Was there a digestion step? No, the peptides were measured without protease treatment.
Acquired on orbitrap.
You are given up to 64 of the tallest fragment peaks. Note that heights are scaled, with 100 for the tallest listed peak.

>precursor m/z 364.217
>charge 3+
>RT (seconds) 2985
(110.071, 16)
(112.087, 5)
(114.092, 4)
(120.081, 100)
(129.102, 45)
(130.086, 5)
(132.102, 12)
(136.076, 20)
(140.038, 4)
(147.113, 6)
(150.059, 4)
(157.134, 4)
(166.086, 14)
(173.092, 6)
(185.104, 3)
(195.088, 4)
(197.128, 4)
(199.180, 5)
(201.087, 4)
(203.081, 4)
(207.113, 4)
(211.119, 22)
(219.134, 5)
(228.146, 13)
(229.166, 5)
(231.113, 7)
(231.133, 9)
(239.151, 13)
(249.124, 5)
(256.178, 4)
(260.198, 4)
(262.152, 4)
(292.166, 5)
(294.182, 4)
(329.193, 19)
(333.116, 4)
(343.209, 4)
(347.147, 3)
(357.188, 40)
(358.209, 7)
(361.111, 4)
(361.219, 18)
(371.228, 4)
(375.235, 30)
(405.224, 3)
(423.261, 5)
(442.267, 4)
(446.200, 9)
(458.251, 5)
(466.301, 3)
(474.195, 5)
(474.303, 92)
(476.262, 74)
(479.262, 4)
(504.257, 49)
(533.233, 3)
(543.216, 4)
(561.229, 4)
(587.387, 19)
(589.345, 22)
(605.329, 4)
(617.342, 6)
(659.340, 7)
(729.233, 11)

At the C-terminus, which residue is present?
Leucine or isoleucine, symbol L/I.

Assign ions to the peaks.
  132.102 y1
  219.134 y2
  375.235 y3
  474.303 y4
  587.387 y5
  228.146 b2
  357.188 b3
  504.257 b4
  617.342 b5
  114.092 y1-H2O
  211.119 b2-NH3
  329.193 a3
  476.262 a4
  589.345 a5
  256.178 internal-VR
  343.209 internal-VRS
  112.087 imm R-NH3
  120.081 imm F

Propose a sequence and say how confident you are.
1. AREFLVRSL [99%]

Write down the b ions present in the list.
b2, b3, b4 and b5.